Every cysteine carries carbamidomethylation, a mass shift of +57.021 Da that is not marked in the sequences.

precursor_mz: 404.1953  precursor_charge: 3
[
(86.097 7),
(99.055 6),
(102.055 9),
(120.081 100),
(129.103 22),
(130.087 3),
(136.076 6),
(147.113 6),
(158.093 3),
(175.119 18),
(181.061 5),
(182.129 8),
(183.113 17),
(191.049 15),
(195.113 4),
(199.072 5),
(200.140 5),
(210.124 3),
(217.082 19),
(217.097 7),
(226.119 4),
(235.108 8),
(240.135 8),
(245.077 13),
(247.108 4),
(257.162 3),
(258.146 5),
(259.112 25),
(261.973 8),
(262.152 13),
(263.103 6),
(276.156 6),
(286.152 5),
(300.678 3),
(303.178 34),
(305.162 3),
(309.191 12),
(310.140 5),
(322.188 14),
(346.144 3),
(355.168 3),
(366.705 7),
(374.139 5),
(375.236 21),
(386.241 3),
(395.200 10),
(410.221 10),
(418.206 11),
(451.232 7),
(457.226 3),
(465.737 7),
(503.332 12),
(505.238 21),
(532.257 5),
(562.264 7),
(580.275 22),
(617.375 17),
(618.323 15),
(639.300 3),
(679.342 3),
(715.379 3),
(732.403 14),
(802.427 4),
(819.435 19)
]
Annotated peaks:
- 175.119: y1
- 262.152: y2
- 375.236: y3
- 503.332: y4
- 617.375: y5
- 309.191: y5^2+
- 732.403: y6
- 366.705: y6^2+
- 819.435: y7
- 410.221: y7^2+
- 532.257: y9^2+
- 355.168: y9^3+
- 263.103: b2
- 158.093: y1-17
- 300.678: y5-17^2+
- 715.379: y6-17
- 465.737: y8-18^2+
- 374.139: b3-18
- 235.108: a2
- 199.072: int(ES-18)
- 217.082: int(ES)
- 245.077: int(DE)
- 86.097: imm(L/I)
- 102.055: imm(E)
- 120.081: imm(F)
Match: FDESN(+0.98)NKLSR, probability 98%
Modified residues: deamidation on N5; Formula: C50H79N15O20; Calculated mass: 1209.5626 Da; Precursor mass error: +1.2 ppm; Bond coverage: 9 of 9; Order not fixed by the main ion series: none

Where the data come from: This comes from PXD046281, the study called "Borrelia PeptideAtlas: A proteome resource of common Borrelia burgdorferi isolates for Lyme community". The biological source of the sample is Borreliella burgdorferi. Experimental condition: run type: fraction series; strain: B31-5A4; extract: total proteome, high pH reversed-phase fractionation; fraction: fraction 5.